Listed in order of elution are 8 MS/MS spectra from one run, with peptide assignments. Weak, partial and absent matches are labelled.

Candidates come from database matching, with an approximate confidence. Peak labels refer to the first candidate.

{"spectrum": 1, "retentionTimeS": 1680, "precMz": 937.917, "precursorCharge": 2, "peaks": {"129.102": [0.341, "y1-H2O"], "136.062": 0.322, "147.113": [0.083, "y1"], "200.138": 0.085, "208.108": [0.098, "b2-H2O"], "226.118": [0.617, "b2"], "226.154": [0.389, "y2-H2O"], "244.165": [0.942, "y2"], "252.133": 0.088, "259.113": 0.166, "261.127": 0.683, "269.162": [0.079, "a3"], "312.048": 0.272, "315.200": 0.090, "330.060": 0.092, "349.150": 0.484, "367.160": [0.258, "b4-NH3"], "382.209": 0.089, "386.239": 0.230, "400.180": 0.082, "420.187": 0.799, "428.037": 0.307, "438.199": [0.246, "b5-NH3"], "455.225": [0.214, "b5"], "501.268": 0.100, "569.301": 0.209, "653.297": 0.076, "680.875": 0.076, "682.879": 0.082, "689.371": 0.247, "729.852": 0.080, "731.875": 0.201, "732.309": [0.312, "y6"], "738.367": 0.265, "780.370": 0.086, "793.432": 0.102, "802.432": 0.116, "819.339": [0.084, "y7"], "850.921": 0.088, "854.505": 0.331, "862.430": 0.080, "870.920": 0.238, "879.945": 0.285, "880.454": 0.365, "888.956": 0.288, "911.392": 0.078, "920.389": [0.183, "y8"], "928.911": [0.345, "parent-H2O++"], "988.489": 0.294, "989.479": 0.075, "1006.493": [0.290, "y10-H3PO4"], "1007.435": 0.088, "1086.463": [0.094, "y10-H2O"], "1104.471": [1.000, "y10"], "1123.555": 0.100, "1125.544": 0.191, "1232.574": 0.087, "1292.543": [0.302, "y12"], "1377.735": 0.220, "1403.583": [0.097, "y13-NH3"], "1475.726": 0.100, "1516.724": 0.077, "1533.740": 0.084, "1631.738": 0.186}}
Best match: QPASAQSTPSTSPHSS[Phospho]PK
Certainty: 90%
Also possible: QPASAQSTPSTSPHS[Phospho]SPK [10%]
The peaks do not settle the modification site.
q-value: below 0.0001; From protein: Putative monooxygenase p33MONOX (KIAA1191, A0A1D5QAK4)

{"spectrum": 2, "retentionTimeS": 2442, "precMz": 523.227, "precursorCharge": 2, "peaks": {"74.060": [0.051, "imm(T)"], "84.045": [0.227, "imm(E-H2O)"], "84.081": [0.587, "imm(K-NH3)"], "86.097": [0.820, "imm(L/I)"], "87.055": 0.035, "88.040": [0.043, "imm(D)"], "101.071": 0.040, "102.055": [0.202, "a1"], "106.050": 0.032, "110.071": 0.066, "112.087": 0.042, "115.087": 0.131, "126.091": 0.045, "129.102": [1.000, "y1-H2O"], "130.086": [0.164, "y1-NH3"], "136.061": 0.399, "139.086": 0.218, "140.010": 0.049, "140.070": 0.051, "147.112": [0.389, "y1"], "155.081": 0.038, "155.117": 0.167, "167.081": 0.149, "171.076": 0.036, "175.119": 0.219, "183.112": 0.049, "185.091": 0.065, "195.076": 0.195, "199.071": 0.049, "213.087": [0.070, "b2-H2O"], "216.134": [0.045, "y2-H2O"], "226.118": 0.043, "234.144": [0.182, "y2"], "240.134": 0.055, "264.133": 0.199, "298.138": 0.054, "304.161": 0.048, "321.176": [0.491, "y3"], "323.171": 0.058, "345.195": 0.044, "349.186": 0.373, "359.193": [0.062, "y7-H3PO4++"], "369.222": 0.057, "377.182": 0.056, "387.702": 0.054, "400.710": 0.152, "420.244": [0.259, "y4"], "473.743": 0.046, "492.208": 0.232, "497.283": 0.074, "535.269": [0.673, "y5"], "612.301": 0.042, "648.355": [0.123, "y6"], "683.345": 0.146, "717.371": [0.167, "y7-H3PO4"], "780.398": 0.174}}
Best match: ETS[Phospho]LDVSSK
Certainty: 90%
Also possible: ET[Phospho]SLDVSSK [5%]
The peaks do not settle the modification site.

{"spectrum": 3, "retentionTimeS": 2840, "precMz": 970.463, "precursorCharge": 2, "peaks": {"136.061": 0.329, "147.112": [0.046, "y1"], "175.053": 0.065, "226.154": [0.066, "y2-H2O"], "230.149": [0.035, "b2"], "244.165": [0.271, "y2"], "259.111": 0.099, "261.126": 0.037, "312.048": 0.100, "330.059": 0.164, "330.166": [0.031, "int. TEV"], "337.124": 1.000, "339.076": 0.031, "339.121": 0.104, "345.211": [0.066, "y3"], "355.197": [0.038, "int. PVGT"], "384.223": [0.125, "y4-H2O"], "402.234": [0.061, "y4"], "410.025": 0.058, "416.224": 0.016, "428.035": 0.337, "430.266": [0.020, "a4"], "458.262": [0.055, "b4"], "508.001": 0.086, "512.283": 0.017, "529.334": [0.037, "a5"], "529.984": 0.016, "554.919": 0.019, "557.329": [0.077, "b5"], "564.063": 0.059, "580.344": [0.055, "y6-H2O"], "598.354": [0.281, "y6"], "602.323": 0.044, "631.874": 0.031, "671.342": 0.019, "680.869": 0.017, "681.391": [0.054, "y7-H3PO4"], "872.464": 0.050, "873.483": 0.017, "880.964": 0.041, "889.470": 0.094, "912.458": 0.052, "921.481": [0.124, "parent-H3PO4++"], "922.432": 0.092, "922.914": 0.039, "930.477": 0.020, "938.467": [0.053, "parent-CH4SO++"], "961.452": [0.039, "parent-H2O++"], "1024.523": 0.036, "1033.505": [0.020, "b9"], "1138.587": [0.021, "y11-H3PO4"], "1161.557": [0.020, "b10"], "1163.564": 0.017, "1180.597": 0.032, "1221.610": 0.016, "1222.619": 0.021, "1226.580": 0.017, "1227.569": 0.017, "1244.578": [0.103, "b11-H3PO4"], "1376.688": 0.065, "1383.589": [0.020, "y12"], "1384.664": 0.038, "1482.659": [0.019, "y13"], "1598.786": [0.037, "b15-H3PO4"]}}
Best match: KTEVVM[Oxidation]NSQQT[Phospho]PVGTPK
Certainty: 99%
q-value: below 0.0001

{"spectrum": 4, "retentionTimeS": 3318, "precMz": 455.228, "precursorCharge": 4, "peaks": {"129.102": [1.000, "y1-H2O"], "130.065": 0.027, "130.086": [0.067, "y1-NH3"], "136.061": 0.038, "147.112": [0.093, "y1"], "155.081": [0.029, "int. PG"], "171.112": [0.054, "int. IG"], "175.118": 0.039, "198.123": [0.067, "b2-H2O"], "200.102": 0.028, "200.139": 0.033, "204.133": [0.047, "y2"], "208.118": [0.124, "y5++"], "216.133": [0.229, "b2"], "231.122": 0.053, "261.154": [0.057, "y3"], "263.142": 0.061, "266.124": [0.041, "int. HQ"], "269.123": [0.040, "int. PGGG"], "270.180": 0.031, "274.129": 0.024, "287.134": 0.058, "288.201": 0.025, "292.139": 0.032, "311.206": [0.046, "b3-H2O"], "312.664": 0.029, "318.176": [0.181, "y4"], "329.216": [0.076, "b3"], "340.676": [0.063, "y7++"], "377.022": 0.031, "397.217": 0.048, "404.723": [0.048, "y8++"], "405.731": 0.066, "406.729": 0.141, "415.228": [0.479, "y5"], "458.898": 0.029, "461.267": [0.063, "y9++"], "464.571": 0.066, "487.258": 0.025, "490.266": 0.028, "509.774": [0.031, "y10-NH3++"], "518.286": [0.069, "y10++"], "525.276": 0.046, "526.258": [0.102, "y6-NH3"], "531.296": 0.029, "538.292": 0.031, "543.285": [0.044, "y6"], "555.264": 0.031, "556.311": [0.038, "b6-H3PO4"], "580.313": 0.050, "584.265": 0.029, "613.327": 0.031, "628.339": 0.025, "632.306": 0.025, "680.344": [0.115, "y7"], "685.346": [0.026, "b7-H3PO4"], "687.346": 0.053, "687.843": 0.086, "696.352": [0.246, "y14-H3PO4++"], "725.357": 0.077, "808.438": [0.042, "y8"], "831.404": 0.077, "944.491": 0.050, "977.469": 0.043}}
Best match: SKIGS[Phospho]TENLKHQPGGGK
Certainty: 65%
Also possible: SKIGST[Phospho]ENLKHQPGGGK [30%]
The peaks do not settle the modification site.

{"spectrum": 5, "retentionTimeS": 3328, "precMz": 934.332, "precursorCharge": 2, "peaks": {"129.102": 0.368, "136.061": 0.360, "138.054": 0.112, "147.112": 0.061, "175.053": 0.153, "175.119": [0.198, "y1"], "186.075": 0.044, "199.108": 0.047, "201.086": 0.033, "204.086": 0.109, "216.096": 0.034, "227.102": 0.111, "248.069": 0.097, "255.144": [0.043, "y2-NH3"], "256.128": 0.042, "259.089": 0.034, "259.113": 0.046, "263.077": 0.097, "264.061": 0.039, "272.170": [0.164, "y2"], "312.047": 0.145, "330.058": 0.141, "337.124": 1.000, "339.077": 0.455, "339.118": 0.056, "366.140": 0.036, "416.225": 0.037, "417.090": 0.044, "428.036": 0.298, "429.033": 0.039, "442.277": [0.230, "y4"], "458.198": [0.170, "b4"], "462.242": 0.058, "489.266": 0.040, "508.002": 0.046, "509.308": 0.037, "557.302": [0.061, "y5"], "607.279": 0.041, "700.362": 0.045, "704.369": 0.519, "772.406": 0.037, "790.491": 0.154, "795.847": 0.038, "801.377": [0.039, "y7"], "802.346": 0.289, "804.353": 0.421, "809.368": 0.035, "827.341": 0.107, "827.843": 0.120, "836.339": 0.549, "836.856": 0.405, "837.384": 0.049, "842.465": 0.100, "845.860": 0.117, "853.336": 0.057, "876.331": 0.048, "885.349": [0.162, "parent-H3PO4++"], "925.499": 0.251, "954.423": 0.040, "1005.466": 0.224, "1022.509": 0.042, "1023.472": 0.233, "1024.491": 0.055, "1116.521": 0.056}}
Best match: RGEDAGM[Oxidation]S[Phospho]S[Phospho]EDDGLPR
Certainty: 90%
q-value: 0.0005

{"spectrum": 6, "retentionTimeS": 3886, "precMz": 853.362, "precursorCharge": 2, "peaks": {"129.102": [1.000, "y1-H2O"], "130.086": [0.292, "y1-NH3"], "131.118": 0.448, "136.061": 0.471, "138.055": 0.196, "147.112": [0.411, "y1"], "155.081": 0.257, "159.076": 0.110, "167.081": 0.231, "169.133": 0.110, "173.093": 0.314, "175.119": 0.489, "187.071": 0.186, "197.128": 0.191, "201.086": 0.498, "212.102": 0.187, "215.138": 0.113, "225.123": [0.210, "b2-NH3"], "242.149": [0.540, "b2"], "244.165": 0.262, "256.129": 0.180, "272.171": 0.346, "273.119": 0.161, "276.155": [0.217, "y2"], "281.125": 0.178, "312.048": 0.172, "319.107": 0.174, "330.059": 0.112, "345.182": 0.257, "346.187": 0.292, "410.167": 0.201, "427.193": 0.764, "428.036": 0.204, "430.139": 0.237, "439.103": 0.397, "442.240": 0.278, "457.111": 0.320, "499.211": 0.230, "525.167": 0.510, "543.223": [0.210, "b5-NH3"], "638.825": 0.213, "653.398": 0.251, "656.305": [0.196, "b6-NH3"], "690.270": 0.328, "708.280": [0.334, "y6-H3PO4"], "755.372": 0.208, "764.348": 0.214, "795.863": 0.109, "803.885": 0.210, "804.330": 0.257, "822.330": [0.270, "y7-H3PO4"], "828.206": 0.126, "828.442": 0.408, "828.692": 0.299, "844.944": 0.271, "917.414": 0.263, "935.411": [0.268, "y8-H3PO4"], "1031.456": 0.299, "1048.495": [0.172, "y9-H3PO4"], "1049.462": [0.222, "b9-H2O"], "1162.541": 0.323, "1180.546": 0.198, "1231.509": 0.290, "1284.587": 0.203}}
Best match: LQGNM[Oxidation]LLNS[Phospho]SM[Oxidation]EEK
Certainty: 55%
Also possible: LQGNM[Oxidation]LLNSS[Phospho]M[Oxidation]EEK [45%]
The peaks do not settle the modification site.

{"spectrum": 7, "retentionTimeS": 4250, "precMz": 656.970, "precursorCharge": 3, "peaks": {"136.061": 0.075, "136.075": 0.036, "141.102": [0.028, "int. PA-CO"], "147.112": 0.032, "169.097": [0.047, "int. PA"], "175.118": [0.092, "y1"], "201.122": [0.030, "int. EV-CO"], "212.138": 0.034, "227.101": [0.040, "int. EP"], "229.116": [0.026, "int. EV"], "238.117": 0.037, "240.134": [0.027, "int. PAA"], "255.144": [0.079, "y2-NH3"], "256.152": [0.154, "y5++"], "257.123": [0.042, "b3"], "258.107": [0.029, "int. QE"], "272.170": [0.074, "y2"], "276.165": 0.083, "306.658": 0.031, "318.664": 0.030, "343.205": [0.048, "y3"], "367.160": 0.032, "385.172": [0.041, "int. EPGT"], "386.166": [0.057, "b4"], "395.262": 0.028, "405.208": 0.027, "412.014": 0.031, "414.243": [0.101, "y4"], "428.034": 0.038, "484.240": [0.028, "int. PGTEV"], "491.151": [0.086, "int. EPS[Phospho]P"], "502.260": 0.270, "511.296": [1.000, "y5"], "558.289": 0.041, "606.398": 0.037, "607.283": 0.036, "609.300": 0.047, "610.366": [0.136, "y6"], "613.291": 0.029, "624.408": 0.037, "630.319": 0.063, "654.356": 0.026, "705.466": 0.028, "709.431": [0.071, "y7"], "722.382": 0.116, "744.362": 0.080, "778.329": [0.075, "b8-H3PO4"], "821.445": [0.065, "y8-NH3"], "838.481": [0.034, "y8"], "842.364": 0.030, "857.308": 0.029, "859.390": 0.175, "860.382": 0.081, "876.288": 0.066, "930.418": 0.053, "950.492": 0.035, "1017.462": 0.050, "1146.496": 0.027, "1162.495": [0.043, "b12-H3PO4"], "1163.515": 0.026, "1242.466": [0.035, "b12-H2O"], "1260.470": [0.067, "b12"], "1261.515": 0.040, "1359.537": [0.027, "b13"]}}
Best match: AGQEPS[Phospho]PEPGTEVVPAAPR
Certainty: 85%
Also possible: another sequence or form [15%]

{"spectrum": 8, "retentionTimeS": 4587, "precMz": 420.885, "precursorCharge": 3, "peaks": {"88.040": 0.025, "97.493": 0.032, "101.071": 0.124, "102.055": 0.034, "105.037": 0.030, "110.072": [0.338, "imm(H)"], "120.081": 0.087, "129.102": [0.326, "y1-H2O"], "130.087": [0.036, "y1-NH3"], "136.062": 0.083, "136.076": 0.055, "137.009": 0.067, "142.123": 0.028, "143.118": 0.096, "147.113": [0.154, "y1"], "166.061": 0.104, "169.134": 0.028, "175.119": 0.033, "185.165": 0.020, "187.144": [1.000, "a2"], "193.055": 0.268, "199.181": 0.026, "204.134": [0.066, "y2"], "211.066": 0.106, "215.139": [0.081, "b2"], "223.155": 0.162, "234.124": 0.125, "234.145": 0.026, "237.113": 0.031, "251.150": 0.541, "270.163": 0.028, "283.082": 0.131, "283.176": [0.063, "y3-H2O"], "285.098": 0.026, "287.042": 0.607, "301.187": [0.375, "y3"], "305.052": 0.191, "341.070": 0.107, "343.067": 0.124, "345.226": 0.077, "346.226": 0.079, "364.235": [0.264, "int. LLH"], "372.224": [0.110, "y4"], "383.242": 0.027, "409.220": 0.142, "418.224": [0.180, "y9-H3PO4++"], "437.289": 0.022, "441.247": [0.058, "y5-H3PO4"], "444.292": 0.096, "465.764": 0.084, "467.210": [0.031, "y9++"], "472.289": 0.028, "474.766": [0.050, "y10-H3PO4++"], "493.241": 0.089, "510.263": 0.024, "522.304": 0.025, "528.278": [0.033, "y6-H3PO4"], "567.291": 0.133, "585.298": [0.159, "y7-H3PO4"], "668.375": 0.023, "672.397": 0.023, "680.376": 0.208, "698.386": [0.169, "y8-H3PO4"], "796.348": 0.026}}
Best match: TLLHLGSS[Phospho]APGK
Certainty: 65%
Also possible: TLLHLGS[Phospho]SAPGK [30%]
The peaks do not settle the modification site.
From protein: Centrosomal protein of 170 kDa (CEP170, H9G2K0)

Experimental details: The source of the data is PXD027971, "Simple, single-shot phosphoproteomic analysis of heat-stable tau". Species in the dataset: Macaca mulatta and Rattus norvegicus. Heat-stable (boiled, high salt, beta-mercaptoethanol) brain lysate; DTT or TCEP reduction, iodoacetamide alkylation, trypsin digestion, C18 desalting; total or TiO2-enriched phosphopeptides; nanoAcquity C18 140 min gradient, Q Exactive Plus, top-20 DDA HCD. Sample conditions: material: dorsolateral prefrontal cortex; time: 25.3 years of age; age group: aged; extract: heat-stable fraction, TiO2 phosphopeptide enrichment. The peptides result from digestion with trypsin.